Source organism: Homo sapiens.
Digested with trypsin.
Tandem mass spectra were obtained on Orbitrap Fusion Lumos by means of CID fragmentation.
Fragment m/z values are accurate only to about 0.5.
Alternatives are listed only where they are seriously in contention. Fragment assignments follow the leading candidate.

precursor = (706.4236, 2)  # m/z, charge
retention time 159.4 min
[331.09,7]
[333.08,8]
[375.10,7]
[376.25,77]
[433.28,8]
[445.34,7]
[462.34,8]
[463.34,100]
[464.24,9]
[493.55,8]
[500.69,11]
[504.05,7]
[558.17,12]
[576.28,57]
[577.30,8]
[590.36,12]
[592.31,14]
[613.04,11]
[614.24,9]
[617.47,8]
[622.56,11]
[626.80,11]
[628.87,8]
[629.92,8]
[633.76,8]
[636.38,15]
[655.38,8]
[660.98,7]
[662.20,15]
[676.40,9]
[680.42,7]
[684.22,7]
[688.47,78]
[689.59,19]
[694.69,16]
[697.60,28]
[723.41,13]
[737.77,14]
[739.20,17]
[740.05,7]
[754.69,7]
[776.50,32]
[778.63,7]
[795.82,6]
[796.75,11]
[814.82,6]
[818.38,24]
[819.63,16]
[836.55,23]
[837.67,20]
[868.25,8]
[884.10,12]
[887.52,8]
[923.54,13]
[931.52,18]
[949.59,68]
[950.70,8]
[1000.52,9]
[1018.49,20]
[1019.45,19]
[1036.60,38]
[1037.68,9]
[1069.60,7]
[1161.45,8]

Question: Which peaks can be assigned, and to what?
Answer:
376.25 → b3 or y1
445.34 → y2-H2O
462.34 → y6^2
463.34 → y2
464.24 → y2 isotope
576.28 → y3
577.30 → y3 isotope
592.31 → y8^2
636.38 → b5
697.60 → precursor-H2O^2
723.41 → b6
776.50 → y5
818.38 → b7-H2O
836.55 → b7
923.54 → y6
931.52 → b8-H2O
949.59 → b8
950.70 → b8 isotope
1036.60 → y7 or b9

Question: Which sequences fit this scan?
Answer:
#1 IDFIFSLLSK[TMT6plex]	99%

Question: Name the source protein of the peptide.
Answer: A-kinase anchor protein 11 (AKAP11, Q9UKA4), residues 138 to 147.